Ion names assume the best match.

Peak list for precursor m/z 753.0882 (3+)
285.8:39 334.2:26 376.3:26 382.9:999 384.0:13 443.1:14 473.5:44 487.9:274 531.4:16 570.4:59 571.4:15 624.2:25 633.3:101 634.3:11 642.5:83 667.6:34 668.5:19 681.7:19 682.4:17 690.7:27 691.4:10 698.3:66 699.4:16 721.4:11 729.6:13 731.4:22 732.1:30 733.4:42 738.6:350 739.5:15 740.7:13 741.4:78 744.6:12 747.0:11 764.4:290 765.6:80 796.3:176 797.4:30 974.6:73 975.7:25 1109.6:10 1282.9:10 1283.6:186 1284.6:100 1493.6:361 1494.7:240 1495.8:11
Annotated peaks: y3++ 285.8, y4++ 334.2, y1 376.3, y5++ 382.9, y2 473.5, y7++ 487.9, y3 570.4, y3 isotope 571.4, b10-H2O++ 633.3, b10++ 642.5, y4 667.6, b11++ 690.7, y12++ 731.4, b12-H2O++ 738.6, y5 764.4, y5 isotope 765.6, b5 or b13++ 796.3, y7 974.6, y7 isotope 975.7, b8 1109.6, b10 1283.6, b10 isotope 1284.6, b12 1493.6, b12 isotope 1494.7
Top hit: [TMT6plex]-VNPQQPTDSSPIPPPPK[TMT6plex]
Match confidence: very strong
Next best: none in contention
Mods: a TMT 6/10/11-plex tag on the N-terminus and a TMT 6/10/11-plex tag on K17
Precursor mass error: -4.1 ppm
Share of listed intensity explained: 88%
Bond coverage: 9 of 16
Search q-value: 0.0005
Precursor neutral mass: 2256.243 Da

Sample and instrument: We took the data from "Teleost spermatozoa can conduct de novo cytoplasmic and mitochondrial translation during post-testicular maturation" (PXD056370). In terms of species, the sample is from Sparus aurata. The peptides result from digestion with trypsin. For these spectra the fragmentation method was CID. Low-resolution MS/MS; allow 0.5 m/z on fragment masses.